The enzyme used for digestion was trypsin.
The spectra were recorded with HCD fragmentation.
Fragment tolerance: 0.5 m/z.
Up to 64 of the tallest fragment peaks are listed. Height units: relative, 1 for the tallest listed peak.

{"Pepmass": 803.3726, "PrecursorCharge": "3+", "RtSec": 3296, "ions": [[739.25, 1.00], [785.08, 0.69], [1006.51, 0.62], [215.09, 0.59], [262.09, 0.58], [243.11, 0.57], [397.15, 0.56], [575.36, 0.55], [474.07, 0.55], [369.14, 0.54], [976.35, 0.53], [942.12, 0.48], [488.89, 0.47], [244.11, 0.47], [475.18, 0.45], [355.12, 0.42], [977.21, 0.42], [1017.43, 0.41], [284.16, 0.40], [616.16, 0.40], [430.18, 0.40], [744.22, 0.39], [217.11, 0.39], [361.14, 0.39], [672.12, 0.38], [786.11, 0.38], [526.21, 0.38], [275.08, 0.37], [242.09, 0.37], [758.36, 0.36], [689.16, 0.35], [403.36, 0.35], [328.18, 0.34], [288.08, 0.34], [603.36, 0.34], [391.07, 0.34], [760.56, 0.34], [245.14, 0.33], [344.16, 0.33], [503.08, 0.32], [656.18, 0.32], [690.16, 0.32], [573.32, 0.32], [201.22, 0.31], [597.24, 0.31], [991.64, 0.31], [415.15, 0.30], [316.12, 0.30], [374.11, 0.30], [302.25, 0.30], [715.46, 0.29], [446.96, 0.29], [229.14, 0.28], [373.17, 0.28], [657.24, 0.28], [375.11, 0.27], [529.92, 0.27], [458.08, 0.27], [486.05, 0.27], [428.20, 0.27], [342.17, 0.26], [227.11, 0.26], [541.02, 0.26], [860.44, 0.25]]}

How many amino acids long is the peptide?
Its length is 20 residues.

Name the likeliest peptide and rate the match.
(-17.03)-QTALEAYEHQDYPFEELVDK
Probability correct: 99%

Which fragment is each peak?
1006.51 -> y16^2+; 262.09 -> y2; 397.15 -> b4; 474.07 -> y4; 976.35 -> y8; 942.12 -> y15^2+; 977.21 -> y8 isotope; 284.16 -> b3; 361.14 -> y3; 526.21 -> b5; 603.36 -> y5; 760.56 -> y12^2+; 597.24 -> b6; 302.25 -> y5^2+